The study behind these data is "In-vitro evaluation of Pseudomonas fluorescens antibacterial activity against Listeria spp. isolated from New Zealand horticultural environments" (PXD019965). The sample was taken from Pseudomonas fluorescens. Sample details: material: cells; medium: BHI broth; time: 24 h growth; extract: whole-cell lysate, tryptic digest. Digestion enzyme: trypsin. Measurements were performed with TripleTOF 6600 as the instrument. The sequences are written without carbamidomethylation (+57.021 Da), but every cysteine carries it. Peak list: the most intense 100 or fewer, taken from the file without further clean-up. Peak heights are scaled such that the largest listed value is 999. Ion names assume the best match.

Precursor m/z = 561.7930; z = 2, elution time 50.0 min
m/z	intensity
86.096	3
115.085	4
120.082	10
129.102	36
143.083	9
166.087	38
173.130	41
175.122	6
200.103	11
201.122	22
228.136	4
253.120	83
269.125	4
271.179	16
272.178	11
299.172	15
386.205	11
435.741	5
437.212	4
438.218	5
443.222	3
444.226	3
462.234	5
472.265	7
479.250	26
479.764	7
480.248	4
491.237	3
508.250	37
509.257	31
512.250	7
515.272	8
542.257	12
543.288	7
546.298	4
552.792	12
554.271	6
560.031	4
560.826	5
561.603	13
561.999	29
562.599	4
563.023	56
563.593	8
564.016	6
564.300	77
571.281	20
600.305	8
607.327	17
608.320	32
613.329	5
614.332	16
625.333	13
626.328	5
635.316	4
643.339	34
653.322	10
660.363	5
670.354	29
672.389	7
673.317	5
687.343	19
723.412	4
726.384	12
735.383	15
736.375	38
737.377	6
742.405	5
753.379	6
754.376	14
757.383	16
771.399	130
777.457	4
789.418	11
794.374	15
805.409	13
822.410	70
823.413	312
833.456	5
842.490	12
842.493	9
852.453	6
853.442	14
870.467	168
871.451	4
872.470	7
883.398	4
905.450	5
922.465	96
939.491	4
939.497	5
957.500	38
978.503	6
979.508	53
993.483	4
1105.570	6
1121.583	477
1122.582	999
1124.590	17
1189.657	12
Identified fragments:
ion	m/z
y1	175.12
y3	437.21
y4	508.25
y6	736.38
y8	922.47
b2	201.12
b8	833.46
y8-17	905.45
a2	173.13
parent-18(2+)	552.79
parent	1122.58
immonium L/I	86.10
immonium F	120.08
y6 iso1	737.38
Best hit: ISVSIDAFDR
Estimated confidence: 90%
Other candidates: none
Mods: none
Precursor mass error: -0.2 ppm
Explained intensity: 36%
Species: Pseudomonas fluorescens
Observed mass: 1121.571 Da
Order taken from the database: I1-S2, V3-S4, I5-D6